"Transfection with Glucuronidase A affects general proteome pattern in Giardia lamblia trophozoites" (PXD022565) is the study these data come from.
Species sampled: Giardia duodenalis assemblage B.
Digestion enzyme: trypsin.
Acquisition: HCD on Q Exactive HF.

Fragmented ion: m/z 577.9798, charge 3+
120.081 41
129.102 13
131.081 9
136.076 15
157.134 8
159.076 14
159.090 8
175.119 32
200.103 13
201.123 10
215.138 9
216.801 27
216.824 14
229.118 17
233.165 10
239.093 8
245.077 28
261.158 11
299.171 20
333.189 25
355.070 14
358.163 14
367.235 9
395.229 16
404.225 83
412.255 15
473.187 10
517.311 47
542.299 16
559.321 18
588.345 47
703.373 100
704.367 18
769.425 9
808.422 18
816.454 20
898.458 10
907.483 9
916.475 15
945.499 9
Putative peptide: QAVIFIDEIDALASAR
Confidence in the match: secure, 99%
Mods: none | Formula: C77H126N20O25 | Calculated mass: 1730.9203 Da | Mass error: -1.6 ppm | Backbone bonds with an ion: 12 of 15 | Measured neutral mass: 1730.918 Da | Residues the ladder does not order: Q1-A2, I6-D7, S14-A15
Explained peaks:
m/z 120.081: imm(F)
m/z 131.081: int(AS-CO)
m/z 159.076: int(AS)
m/z 175.119: y1
m/z 200.103: b2
m/z 201.123: int(ID-CO)
m/z 229.118: int(ID)
m/z 233.165: int(IF-CO)
m/z 245.077: int(DE)
m/z 261.158: int(IF)
m/z 299.171: b3
m/z 333.189: y3
m/z 358.163: int(IDE)
m/z 395.229: b4-NH3
m/z 404.225: y4
m/z 412.255: b4
m/z 473.187: int(DEID)
m/z 517.311: y5
m/z 542.299: b5-NH3
m/z 559.321: b5
m/z 588.345: y6
m/z 703.373: y7
m/z 769.425: b7-H2O
m/z 816.454: y8
m/z 898.458: b8-H2O
m/z 916.475: b8
m/z 945.499: y9